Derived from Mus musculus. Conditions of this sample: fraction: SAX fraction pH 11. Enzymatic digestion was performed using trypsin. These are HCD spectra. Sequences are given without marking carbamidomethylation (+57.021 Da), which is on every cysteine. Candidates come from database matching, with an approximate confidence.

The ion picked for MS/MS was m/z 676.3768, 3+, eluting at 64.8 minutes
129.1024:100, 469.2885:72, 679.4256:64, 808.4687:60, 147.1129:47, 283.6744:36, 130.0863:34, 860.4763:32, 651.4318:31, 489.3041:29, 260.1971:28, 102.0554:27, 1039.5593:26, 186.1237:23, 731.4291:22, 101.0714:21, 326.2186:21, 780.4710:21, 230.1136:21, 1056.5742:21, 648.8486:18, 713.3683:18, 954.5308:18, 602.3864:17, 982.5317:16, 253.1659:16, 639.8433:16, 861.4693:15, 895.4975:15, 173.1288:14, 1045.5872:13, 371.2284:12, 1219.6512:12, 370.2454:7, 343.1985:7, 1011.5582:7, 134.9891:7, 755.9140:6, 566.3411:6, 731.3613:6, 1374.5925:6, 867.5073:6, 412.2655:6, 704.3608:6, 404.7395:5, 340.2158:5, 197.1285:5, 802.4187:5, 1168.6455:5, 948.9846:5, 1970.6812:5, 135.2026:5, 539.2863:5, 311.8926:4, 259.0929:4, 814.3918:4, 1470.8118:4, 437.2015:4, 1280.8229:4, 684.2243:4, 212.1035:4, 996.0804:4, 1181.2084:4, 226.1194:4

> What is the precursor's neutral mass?
That works out to 2026.109 Da: (m/z − 1.00728) × 3.

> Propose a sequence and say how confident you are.
LRAAGPLESSGKEEITQLK
Confidence in the match: almost certain, 99%

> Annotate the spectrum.
147.11	y1
260.20	y2
489.30	y4
602.39	y5
731.43	y6
860.48	y7
1045.59	y9
1219.65	y11
412.27	b4
469.29	b5
566.34	b6
283.67	b6++
679.43	b7
340.22	b7++
808.47	b8
404.74	b8++
895.50	b9
982.53	b10
1039.56	b11
648.85	b13++
713.37	b14++
129.10	y1-H2O
130.09	y1-NH3
370.25	y3-H2O
371.23	y3-NH3
253.17	b2-NH3
639.84	b13-H2O++
704.36	b14-H2O++
651.43	a7
780.47	a8
867.51	a9
954.53	a10
1011.56	a11
186.12	internal-GK
212.10	internal-TQ-H2O
226.12	internal-AGP
230.11	internal-TQ
259.09	internal-EE
343.20	internal-ITQ
101.07	immonium Q
102.06	immonium E

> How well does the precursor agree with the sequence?
The theoretical m/z is 676.3759, which gives an error of +1.3 ppm.

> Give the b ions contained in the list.
b4, b5, b6, b7, b8, b9, b10, b11, b13 and b14.